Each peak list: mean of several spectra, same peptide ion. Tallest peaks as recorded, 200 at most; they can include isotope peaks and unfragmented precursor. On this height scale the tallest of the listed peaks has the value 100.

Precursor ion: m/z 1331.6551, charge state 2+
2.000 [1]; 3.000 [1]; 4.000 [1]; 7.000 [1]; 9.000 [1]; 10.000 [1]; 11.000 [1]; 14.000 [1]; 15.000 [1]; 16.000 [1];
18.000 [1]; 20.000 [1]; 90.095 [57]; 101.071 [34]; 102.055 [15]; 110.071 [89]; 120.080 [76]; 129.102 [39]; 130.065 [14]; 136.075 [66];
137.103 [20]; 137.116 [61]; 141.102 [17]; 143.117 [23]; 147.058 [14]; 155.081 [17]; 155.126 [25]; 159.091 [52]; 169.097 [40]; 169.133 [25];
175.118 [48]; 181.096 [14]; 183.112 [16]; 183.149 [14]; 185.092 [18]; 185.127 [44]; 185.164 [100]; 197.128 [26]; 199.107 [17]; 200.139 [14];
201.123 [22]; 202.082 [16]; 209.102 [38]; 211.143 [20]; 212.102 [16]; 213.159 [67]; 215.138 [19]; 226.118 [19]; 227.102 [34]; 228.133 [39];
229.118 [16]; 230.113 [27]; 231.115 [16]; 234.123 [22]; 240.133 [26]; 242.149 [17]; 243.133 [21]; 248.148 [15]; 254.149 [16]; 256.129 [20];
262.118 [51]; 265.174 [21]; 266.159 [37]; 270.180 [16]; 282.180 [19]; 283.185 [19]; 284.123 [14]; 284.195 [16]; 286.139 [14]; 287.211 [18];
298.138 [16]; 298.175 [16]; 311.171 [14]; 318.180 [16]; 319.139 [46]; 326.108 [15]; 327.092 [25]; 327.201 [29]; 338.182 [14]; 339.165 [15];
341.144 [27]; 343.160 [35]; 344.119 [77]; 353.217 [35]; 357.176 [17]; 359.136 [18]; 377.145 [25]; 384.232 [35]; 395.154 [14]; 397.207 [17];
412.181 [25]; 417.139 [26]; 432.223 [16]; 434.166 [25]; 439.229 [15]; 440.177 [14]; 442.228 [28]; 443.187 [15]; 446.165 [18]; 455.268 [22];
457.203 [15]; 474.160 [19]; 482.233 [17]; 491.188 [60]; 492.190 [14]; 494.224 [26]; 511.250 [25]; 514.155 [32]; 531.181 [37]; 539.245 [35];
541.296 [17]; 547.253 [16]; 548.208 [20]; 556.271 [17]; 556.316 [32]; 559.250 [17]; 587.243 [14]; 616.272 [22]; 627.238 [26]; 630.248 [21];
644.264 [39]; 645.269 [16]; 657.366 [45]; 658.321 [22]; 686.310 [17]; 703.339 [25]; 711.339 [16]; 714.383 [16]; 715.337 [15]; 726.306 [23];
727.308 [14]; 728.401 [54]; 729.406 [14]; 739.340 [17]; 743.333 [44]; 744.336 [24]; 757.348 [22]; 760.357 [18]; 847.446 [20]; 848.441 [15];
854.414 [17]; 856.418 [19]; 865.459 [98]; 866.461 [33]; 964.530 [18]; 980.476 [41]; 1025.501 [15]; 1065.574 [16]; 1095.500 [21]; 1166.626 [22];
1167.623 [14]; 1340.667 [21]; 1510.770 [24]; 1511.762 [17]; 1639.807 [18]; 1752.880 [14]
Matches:
- VINDNFGIIEGLM(co2)TTVHATTATQK(co2) | strong
Calculated mass: 2661.2956 Da
Matched intensity: 18%
Bond coverage: 6 of 23
Protein: Glyceraldehyde-3-phosphate dehydrogenase A (gapA, P0A9B2)
Residues: 161-184
Protein's organism: Escherichia coli
Stretches of unproven order: V1-I2, I8-K24
Matched peaks: 185.164 -> a2+, 110.071 -> immonium H, 120.080 -> immonium F, 213.159 -> b2+, 743.333 -> b7-NH3+, 980.476 -> y18++, 539.245 -> b5-NH3+, 101.071 -> immonium Q, 327.201 -> b3+, 442.228 -> b4+, 703.339 -> b6+, 744.336 -> b7-NH3+ iso1, 856.418 -> b8-NH3+, 760.357 -> b7+, 556.271 -> b5+, 686.310 -> b6-NH3+, 102.055 -> immonium E

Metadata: Species of origin: Escherichia coli. Ion dissociation was performed by HCD.